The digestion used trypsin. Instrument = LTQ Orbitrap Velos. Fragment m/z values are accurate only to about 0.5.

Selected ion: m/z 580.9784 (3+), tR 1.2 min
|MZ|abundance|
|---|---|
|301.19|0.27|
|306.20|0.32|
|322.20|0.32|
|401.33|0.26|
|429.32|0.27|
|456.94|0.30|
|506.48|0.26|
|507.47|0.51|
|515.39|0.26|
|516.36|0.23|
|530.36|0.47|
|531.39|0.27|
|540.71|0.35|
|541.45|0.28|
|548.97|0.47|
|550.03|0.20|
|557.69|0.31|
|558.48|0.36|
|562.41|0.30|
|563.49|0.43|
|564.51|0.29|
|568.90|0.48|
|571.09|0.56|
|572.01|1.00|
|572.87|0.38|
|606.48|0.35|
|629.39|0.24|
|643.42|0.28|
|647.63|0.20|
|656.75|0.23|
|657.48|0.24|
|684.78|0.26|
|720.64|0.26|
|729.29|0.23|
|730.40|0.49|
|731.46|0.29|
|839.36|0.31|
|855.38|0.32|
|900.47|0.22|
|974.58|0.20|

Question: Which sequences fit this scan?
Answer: NGLAC(+57.02)ITPISALTQPGK 99%

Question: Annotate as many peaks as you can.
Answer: y3+ (301.19); y4+ (429.32); y5+ (530.36); y6+ (643.42); y6++ (322.20); y8++ (401.33); y10++ (506.48); y14++ (729.29); b6+ (629.39); b7+ (730.40); b12++ (606.48); b13++ (656.75); b7+ iso1 (731.46)